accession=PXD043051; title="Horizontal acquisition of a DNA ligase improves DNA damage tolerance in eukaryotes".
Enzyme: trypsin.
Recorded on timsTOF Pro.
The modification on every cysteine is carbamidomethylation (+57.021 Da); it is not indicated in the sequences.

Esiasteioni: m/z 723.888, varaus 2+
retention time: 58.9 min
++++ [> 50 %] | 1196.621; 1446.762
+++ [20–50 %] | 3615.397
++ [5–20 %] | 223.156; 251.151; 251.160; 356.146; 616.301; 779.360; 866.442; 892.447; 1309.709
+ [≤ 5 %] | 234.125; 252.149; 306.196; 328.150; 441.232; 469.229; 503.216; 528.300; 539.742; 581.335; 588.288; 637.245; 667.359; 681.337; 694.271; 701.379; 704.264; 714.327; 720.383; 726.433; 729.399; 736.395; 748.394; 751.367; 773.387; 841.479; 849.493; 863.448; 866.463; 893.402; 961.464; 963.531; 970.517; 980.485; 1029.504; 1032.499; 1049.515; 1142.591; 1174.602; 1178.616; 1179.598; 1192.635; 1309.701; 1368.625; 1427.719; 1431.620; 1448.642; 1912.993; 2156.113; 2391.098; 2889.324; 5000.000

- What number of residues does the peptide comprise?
  12 residues long.

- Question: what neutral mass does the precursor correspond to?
  1445.761 Da, from (m/z − 1.00728) × 2.

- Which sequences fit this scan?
  HIPEELFYISAK, probability 0.99

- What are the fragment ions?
  a2+ 223.156, b2+ 251.151, int. PEE 356.146, int. IPEE 469.229, y5+ 581.335, b5-H2O+ 588.288, int. PEELF 616.301, int. PEELFY 779.360, y7+ 841.479, b7+ 866.442, y8+ 970.517, b8+ 1029.504, b9+ 1142.591, y10-H2O+ 1178.616, y10-NH3+ 1179.598, y10+ 1196.621, y11+ 1309.701, parent+ 1446.762

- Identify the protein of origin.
  Malic enzyme (EDS130_LOCUS25942, A0A814WYR4, Adineta ricciae), residues 507 to 518 (shared; other genes: 4).